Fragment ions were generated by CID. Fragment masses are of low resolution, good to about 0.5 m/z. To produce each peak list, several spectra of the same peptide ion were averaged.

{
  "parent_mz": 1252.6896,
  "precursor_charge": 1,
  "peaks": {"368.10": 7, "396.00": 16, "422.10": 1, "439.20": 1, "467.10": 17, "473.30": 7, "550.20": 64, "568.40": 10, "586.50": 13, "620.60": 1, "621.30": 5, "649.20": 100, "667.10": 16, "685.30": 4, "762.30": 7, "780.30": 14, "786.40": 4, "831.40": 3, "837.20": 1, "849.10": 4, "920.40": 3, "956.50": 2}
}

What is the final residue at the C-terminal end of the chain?
Lysine (K)

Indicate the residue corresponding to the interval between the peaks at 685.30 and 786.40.
Subtraction gives 101.10, which matches the residue mass of threonine (T) (101.05).

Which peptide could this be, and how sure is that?
Q(pyro)GQVATVLSAPAK
Estimated confidence: 99%

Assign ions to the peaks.
y(6) 586.50
y(7) +V 685.30
y(8) +T 786.40
y(10) +VA 956.50
b(4) 396.00
b(5) +A 467.10
b(7) +TV 667.10
b(8) +L 780.30
b(6)-H2O 550.20
b(7)-H2O 649.20
b(8)-H2O 762.30
b(10)-H2O 920.40
y(6)-H2O or b(6) 568.40

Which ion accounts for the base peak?
m/z 649.20 is assigned as b(7)-H2O, that is, the first 7 residues (QGQVATV), charge 1+ after loss of water.

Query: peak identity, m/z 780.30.
You are looking at b(8) at m/z 780.30, which corresponds to the first 8 residues (QGQVATVL), charge 1+.

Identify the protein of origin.
Bifunctional aspartokinase/homoserine dehydrogenase 1 (thrA, P00561), residues 30 to 42.

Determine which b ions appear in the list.
b4, b5, b7 and b8.